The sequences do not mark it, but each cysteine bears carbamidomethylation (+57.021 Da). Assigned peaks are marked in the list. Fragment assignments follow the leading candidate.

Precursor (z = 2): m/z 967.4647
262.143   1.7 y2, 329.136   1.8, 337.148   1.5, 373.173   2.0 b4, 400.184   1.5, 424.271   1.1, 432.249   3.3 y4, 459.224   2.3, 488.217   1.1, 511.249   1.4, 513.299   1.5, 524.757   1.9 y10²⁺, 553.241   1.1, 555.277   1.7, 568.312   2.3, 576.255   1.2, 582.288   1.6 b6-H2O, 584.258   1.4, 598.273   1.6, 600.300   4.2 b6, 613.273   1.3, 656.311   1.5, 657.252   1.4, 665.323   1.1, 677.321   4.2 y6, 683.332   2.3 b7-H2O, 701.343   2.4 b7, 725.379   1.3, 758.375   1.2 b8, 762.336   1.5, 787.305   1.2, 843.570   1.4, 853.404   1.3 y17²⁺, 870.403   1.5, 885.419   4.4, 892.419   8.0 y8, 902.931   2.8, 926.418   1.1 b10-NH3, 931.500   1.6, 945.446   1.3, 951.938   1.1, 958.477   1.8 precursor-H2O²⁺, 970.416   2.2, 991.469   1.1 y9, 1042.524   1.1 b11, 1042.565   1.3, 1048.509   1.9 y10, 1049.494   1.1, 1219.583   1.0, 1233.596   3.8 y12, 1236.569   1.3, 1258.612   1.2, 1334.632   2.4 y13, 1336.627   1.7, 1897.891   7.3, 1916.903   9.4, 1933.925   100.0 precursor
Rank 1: IDGSNLTGQGVNTNMGLDK
Confidence: 99%
Modified residues: none
Calculated monoisotopic mass: 1932.9211 Da
Intensity explained: 67%
Backbone bonds with an ion: 11 of 18
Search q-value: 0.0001
Protein: TonB-dependent receptor (CCNA_01869, A0A0H3C7M0)
Position in protein: 854-872
Observed mass: 1932.915 Da

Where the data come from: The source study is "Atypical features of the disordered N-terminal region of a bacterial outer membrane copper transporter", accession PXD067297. Organism(s): Caulobacter vibrioides NA1000. Conditions of this sample: strain: NA1000; medium: PYE. The peptides come from proteins digested with trypsin. The experiment used timsTOF Pro as its mass spectrometer.